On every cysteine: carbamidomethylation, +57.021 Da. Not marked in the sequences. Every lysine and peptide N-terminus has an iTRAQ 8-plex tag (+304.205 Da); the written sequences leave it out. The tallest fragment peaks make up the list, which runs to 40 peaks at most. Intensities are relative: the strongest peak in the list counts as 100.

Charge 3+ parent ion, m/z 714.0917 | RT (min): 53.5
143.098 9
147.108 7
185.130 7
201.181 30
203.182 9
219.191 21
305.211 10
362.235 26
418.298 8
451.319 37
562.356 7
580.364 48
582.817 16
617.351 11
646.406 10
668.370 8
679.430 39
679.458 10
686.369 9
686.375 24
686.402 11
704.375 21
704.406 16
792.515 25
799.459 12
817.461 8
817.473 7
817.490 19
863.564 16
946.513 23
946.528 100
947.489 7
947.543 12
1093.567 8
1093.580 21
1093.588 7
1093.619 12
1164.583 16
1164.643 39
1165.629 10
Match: GPGTSIEFALAIVEK
Match confidence: high
Chemical formula: C84[13C]14H162N22[15N]2O28
Calculated mass: 2139.2401 Da
Precursor mass error: +6.2 ppm
Precursor neutral mass: 2139.253 Da
Ions assigned: int. AL at 185.130, whole tag at 305.211, b1+ at 362.235, y1+ at 451.319, y2-H2O+ at 562.356, y2+ at 580.364, b4+ at 617.351, y3+ at 679.430, b5-H2O+ at 686.375, b5+ at 704.375, y4+ at 792.515, b6-H2O+ at 799.459, b6+ at 817.473, y5+ at 863.564, b7+ at 946.513, b8+ at 1093.580, b9+ at 1164.643

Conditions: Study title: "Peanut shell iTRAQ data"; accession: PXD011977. The sample was obtained from Arachis hypogaea. The sample: run type: fraction series; material: shell; extract: high-pH reversed-phase peptide fraction; itraq channels: mixed treatment conditions. Proteins were digested with trypsin. Acquired on TripleTOF 5600.